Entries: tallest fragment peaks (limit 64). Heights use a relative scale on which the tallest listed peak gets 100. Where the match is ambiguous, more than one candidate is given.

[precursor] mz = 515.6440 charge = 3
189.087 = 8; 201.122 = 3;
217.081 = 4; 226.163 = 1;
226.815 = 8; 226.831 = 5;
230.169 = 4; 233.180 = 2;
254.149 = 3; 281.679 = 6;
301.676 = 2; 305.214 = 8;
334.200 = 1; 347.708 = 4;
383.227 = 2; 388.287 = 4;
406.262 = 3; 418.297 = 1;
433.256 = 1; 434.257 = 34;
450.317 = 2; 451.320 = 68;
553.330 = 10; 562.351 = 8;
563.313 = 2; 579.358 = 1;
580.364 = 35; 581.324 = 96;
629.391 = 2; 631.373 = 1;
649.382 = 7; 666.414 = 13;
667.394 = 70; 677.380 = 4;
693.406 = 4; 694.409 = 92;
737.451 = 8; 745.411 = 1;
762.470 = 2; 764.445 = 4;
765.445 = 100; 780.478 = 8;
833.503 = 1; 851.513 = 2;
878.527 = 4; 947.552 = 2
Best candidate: [TMTpro]-EFLALSEK[TMTpro] - near certain
Chemical formula: C59[13C]14H119N11[15N]4O20 | Mass error: -0.3 ppm | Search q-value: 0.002 | Protein match: ATP synthase epsilon chain (atpC, Q6MGM8) | Position in protein: 97-104 | Species: Bdellovibrio bacteriovorus | Precursor neutral mass: 1543.910 Da
Interpreted peaks:
- 451.320: y1
- 226.163: y1^2
- 580.364: y2
- 667.394: y3
- 334.200: y3^2
- 780.478: y4
- 851.513: y5
- 434.257: b1
- 581.324: b2
- 694.409: b3
- 765.445: b4
- 878.527: b5
- 562.351: y2-18
- 281.679: y2-18^2
- 649.382: y3-18
- 762.470: y4-18
- 833.503: y5-18
- 563.313: b2-18
- 947.552: b6-18
- 406.262: a1
- 553.330: a2
- 666.414: a3
- 737.451: a4
- 189.087: internal SE-28
- 201.122: internal LS
- 217.081: internal SE
- 305.214: cleaved tag

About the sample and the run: Protein cleavage by trypsin. The mass spectrometer was Orbitrap Fusion Lumos.